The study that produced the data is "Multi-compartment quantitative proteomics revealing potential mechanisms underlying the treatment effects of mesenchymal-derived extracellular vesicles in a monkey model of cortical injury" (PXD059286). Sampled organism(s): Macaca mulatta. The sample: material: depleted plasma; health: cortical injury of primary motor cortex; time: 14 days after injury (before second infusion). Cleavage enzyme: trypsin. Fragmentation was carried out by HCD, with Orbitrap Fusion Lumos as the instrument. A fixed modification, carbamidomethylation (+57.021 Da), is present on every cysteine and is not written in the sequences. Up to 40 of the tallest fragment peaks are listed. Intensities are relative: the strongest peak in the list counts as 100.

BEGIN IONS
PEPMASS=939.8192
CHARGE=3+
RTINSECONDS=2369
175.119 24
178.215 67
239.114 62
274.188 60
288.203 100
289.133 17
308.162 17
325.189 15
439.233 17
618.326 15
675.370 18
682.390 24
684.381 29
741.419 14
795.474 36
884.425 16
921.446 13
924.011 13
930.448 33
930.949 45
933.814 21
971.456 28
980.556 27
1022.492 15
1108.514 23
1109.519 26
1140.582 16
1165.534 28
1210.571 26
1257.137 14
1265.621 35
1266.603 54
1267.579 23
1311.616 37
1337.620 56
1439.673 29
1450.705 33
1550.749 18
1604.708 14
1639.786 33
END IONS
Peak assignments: 175.119 -> y_1 | 288.203 -> y_2 | 289.133 -> internal CK | 618.326 -> y_5 | 675.370 -> b_12-H2O²⁺ | 682.390 -> b_6 | 684.381 -> b_12²⁺ | 795.474 -> b_7 | 884.425 -> y_7 | 924.011 -> b_17²⁺ | 933.814 -> precursor-H2O³⁺ | 971.456 -> y_8 | 980.556 -> b_9 | 1108.514 -> y_9 | 1109.519 -> y_9 iso1 | 1140.582 -> b_10 | 1165.534 -> y_10 | 1265.621 -> b_23²⁺ | 1337.620 -> y_12 | 1450.705 -> y_13
What it could be:
1) RPSEIVIGQCKVIATGHSHESQDLR - high, 99%
Molecular formula: C118H197N39O39S
Calculated mass: 2816.4352 Da
Mass error: +0.2 ppm
Intensity explained: 49%
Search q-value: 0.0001
Observed mass: 2816.436 Da
Stretches of unproven order: R1-V6, G8-Q9, K11-V12, A14-T15, H19-E20, S21-D23